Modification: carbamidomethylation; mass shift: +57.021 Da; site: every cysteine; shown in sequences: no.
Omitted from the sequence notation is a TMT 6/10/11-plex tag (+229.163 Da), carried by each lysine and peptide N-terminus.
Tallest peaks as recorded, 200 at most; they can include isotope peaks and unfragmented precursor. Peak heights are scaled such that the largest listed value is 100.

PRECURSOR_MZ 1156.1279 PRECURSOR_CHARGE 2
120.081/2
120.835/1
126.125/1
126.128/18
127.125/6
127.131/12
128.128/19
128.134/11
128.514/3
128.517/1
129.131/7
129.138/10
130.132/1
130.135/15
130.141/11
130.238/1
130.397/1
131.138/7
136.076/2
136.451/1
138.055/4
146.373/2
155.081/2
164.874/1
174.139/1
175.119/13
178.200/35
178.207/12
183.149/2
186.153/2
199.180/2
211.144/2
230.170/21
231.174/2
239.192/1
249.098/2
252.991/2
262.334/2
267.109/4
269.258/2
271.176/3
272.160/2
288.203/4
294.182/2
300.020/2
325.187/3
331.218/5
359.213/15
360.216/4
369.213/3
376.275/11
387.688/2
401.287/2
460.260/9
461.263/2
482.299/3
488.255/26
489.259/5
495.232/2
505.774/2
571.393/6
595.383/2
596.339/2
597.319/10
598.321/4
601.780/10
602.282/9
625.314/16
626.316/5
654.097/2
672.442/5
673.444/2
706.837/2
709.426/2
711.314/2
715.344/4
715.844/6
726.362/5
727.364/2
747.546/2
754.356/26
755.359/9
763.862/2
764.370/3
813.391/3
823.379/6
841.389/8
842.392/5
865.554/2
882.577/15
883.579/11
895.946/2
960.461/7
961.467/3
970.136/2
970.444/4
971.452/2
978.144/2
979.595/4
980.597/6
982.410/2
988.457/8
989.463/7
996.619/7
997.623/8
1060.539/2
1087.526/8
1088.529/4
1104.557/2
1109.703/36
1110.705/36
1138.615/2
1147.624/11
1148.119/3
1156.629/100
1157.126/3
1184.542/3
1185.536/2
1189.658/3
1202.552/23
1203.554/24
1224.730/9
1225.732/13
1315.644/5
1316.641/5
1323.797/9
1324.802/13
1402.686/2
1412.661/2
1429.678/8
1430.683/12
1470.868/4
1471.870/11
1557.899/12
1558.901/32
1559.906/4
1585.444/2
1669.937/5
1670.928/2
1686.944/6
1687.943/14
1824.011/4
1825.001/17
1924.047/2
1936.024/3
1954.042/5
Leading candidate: EEHESFVDINPLTGIILR
Confidence in the match: confident, 99%
Formula: C101[13C]4H168N25[15N]O32 | Intensity explained: 67% | Backbone bonds with an ion: 16 of 17 | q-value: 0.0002 | Observed mass: 2310.241 Da | Residues whose order the peaks leave open: G14-I15
Peak labels: immonium F = 120.081, reporter ion = 126.125, reporter ion = 126.128, reporter ion = 127.125, reporter ion = 127.131, reporter ion = 128.128, reporter ion = 128.134, reporter ion = 129.131, reporter ion = 129.138, reporter ion = 130.132, reporter ion = 130.135, reporter ion = 130.141, reporter ion = 131.138, y(1) = 175.119, internal-PL-CO = 183.149, internal-PL = 211.144, tag ion = 230.170, tag ion iso1 = 231.174, internal-EH-H2O = 249.098, internal-EH = 267.109, y(2)-NH3 = 271.176, internal-LTG = 272.160, y(2) = 288.203, internal-INP = 325.187, a(1) = 331.218, b(1) = 359.213, b(1) iso1 = 360.216, internal-PLTG = 369.213, y(3) = 401.287, a(2) = 460.260, a(2) iso1 = 461.263, internal-PLTGI = 482.299, b(2) = 488.255, b(2) iso1 = 489.259, y(5) = 571.393, internal-PLTGII = 595.383, a(3) = 597.319, a(3) iso1 = 598.321, b(3) = 625.314, b(3) iso1 = 626.316, y(6) = 672.442, y(6) iso1 = 673.444, b(10)-NH3^2 = 706.837, b(10)^2 = 715.344, b(10)^2 iso1 = 715.844, a(4) = 726.362, a(4) iso1 = 727.364, b(4) = 754.356, b(4) iso1 = 755.359, b(11)^2 = 763.862, b(11)^2 iso1 = 764.370, a(5) = 813.391, b(5)-H2O = 823.379, b(5) = 841.389, b(5) iso1 = 842.392, y(8)-NH3 = 865.554, y(8) = 882.577, y(8) iso1 = 883.579, a(6) = 960.461, a(6) iso1 = 961.467, b(6)-H2O = 970.444, b(6)-H2O iso1 = 971.452, y(9)-NH3 = 979.595, b(6) = 988.457, b(6) iso1 = 989.463, y(9) = 996.619, y(9) iso1 = 997.623, b(7) = 1087.526, b(7) iso1 = 1088.529, y(10) = 1109.703, y(10) iso1 = 1110.705, p-NH3^2 = 1147.624, p-NH3^2 iso1 = 1148.119, b(8)-H2O = 1184.542, b(8)-H2O iso1 = 1185.536, b(8) = 1202.552, b(8) iso1 = 1203.554, y(11) = 1224.730, y(11) iso1 = 1225.732, b(9) = 1315.644, b(9) iso1 = 1316.641, y(12) = 1323.797, y(12) iso1 = 1324.802, b(10)-NH3 = 1412.661, b(10) = 1429.678, b(10) iso1 = 1430.683, y(13) = 1470.868, y(14) = 1557.899, y(15) = 1686.944, y(16) = 1824.011, y(17)-NH3 = 1936.024

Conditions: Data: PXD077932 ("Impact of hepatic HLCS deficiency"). The sample derives from Mus musculus. Sample conditions: run type: fraction series; material: liver; genotype: Hlcs floxed; time: 24 h fasted; tmt mix: eGFP-injected control and iCre-injected Hlcs liver knockout; fraction: 2. Digestion enzyme: trypsin. These are HCD spectra acquired on Orbitrap Fusion Lumos.